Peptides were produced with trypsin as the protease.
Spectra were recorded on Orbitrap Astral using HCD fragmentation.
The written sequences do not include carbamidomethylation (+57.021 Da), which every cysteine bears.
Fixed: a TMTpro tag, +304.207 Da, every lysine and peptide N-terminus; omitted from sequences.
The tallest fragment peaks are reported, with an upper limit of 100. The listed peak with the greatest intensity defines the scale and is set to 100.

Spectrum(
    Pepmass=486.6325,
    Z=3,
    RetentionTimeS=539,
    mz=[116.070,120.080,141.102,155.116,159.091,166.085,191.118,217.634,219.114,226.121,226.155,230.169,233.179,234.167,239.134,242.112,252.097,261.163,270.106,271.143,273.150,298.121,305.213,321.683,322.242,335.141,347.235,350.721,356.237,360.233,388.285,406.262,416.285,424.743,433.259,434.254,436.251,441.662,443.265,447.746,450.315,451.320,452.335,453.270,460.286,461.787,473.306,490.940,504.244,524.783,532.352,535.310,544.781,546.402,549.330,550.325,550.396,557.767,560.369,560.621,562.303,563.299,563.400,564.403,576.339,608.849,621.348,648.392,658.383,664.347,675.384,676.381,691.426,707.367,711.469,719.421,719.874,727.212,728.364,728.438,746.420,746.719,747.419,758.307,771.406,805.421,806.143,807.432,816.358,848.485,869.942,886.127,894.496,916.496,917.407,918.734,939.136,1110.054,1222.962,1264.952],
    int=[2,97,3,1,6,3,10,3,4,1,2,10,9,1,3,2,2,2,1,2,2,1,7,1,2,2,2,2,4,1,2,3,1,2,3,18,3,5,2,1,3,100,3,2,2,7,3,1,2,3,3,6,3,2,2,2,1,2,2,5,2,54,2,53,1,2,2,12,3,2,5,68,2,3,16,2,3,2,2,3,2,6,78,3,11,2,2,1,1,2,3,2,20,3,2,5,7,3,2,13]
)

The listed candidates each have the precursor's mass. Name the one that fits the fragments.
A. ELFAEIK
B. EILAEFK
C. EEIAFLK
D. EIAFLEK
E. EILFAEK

Choose C, EEIAFLK. Matched b and y ion counts: 4 for A, 2 for B, 9 for C, 2 for D and 2 for E.

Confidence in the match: 0.98
Peaks accounted for:
ion	m/z
y1	451.32
imm. F	120.08
b4	747.42
b3	676.38
b2	563.30
y2	564.40
b5	894.50
b1	434.25
y3	711.47
a3	648.39
int AF-CO	191.12
intact tag	305.21
a2	535.31
int AF	219.11
y3++	356.24
a1	406.26
b3-H2O	658.38
a4	719.42